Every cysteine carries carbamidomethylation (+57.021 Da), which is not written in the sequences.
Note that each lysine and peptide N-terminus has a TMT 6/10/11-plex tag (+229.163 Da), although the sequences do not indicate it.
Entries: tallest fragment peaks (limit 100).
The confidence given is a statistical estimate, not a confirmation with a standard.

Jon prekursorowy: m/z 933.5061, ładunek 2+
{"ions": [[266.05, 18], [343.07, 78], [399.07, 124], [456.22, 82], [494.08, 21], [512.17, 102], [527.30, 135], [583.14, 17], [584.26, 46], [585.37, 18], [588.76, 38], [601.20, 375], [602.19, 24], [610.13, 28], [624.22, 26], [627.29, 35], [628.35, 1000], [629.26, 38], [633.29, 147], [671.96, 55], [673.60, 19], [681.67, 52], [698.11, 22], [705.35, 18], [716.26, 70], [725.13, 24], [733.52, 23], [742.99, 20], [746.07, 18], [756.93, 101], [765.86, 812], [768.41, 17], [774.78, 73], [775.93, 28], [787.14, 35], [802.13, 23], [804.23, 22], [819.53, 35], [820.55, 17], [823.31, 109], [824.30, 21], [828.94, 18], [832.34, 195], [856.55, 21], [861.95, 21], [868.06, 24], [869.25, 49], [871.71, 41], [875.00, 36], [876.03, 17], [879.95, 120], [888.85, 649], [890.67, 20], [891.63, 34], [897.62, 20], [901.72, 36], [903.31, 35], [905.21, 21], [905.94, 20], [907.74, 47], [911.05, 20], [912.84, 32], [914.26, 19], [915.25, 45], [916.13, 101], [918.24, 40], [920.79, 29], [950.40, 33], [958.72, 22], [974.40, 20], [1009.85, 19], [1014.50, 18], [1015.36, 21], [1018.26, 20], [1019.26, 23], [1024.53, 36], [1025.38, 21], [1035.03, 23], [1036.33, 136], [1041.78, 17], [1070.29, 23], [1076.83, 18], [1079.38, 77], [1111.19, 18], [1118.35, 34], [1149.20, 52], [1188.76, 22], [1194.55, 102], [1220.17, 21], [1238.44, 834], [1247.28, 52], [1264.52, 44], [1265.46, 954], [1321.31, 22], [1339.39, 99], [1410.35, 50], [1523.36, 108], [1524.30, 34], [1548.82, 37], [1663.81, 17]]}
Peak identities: y6 = 601.20, y8 = 787.14, y9 = 916.13, y12 = 1238.44, y13 = 1339.39, y15 = 1523.36, b1 = 343.07, b2 = 456.22, b3 = 527.30, b4 = 628.35, b7 = 950.40, b8 = 1079.38, b9 = 1194.55, b10 = 1265.46, b13 = 1548.82, y4-18 = 399.07, b4-18 = 610.13, b6-18 = 804.23, y6 isotope = 602.19, b4 isotope = 629.26, y15 isotope = 1524.30
Proposed sequence: ILATPPQEDAPSVDIA (99%)
Chemical formula: C80[13C]4H137N18[15N]O28 | Calculated monoisotopic mass: 1864.9985 Da | Precursor error: -0.5 ppm | Explained intensity: 50% | Cleavages seen: 9 of 15 | Source protein: Transketolase (Tkt, P40142) | Location: 284-299 | Precursor neutral mass: 1864.998 Da | Residues the ladder does not order: P5-Q7, P11-V13, D14-A16

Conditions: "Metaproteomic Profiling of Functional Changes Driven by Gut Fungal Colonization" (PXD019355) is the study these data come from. Biological source: Mus musculus. The sample: material: jejunal tissue. The enzyme used for digestion was trypsin. The measurements used Orbitrap Fusion Lumos as the mass spectrometer and CID for fragmentation. Low-resolution MS/MS; allow 0.5 m/z on fragment masses.